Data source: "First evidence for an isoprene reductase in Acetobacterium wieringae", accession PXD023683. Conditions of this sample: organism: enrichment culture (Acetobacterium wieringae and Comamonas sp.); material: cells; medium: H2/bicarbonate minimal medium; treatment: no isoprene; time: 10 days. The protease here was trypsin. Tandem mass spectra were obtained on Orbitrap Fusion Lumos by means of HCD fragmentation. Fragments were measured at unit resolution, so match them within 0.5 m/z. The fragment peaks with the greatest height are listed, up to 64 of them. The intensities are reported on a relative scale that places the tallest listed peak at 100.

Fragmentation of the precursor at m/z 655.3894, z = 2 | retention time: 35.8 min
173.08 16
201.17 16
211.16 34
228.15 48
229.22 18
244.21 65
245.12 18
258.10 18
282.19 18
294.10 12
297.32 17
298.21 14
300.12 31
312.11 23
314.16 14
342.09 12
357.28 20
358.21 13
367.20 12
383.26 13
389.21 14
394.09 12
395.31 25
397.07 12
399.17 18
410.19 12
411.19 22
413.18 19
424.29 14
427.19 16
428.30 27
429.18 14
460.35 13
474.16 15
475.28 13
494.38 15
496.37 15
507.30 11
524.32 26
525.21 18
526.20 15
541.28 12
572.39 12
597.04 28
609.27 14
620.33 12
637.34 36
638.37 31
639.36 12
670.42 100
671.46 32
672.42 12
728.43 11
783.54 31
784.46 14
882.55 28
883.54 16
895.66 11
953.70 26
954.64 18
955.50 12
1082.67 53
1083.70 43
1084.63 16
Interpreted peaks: y(3) 389.21; y(4) 460.35; y(6) 670.42; y(7) 783.54; y(8) 882.55; y(9) 953.70; y(10) 1082.67; b(2) 228.15; b(3) 357.28; b(4) 428.30; b(2)-NH3 211.16; b(4)-H2O 410.19; b(4)-NH3 411.19; y(6) M+1 671.46; y(7) M+1 784.46; y(8) M+1 883.54; y(9) M+1 954.64; y(10) M+1 1083.70
Sequences that fit:
1) VQEAVIPIALEK (secure, 99%)
Modifications: none
Calculated monoisotopic mass: 1308.7653 Da
Bond coverage: 7 of 11
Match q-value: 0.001
Residues whose order the peaks leave open: V1-Q2, P7-I8, L10-K12